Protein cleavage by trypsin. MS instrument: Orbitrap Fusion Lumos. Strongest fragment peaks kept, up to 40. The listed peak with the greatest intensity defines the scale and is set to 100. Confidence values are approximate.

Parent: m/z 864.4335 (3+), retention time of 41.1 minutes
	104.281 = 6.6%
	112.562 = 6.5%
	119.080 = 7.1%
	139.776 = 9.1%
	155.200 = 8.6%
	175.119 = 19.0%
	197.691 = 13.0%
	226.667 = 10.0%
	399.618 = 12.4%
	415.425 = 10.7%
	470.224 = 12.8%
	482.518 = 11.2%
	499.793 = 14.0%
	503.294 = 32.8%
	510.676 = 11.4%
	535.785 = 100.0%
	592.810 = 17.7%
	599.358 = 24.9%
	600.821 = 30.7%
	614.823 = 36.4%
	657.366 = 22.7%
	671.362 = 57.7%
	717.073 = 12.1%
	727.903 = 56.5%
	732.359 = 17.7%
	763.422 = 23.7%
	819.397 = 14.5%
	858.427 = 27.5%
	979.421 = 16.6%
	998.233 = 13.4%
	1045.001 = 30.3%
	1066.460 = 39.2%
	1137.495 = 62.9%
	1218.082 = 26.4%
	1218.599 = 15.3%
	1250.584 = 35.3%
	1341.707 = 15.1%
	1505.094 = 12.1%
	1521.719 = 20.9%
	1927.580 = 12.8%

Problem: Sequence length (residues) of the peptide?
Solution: Residue count: 21.

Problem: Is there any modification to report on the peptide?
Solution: Yes. Modification list: a TMT 6/10/11-plex tag on the N-terminus and carbamidomethylation on C14.

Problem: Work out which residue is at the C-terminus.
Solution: R, that is, arginine.

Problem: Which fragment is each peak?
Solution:
mz,ion
175.119,y1
503.294,y4
732.359,y6
819.397,y7
979.421,y8
1066.460,y9
1137.495,y10
1250.584,y11
1521.719,y14
535.785,b7++
614.823,b9++
1341.707,b10
671.362,b10++
727.903,b11++
763.422,b12++
1045.001,b17++
599.358,b3-NH3
858.427,parent-H2O+++

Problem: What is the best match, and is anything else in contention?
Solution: (tmt)-MVRPNQDGTLIASC(cam)SNDQTVR [confident, 99%]

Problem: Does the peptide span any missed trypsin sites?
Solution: No site was missed.

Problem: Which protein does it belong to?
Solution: Platelet-activating factor acetylhydrolase IB subunit beta (PAFAH1B1, B0LSW3), residues 239 to 259.